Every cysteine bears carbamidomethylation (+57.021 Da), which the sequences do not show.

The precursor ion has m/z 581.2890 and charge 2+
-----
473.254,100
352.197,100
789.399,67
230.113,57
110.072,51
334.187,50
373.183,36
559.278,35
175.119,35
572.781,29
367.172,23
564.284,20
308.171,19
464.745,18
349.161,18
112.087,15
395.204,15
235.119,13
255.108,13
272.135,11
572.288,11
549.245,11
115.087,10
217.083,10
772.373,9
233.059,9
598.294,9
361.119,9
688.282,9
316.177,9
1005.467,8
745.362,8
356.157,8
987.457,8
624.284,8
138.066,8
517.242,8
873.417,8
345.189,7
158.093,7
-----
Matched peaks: y1 175.119; y4 564.284; y6 789.399; y6++ 395.204; y7++ 473.254; b2 217.083; b3 373.183; b5 598.294; b6 745.362; b7 873.417; b8 987.457; y1-NH3 158.093; y2-NH3 272.135; y6-NH3 772.373; y7-NH3++ 464.745; b3-NH3 356.157; a3 345.189; parent-H2O++ 572.288; parent-NH3++ 572.781; imm(R-NH3) 112.087
ID: TDRPQFQNR (confidence 99%)
Modified residues: none | Formula: C48H76N18O16 | Calculated monoisotopic mass: 1160.5687 Da | Bond coverage: 6 of 8 | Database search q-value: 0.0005 | Source protein: Heterogeneous nuclear ribonucleoprotein U-like protein 1 (Hnrnpul1, Q8VDM6) | Position in protein: 164-172 | Order taken from the database: T1-D2, P4-Q5

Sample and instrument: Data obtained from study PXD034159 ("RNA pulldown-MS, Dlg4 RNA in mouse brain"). The sample was taken from Mus musculus. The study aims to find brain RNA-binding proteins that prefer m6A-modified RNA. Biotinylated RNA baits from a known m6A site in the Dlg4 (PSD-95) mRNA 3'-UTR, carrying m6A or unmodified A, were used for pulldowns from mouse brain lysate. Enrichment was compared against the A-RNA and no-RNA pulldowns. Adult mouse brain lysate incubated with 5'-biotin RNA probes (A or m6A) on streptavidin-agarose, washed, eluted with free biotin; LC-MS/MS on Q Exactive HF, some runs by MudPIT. Recorded for this sample: material: brain lysate; extract: RNA pulldown eluate (biotin elution). Cleavage enzyme: trypsin. Mass spectrometer: Q Exactive HF.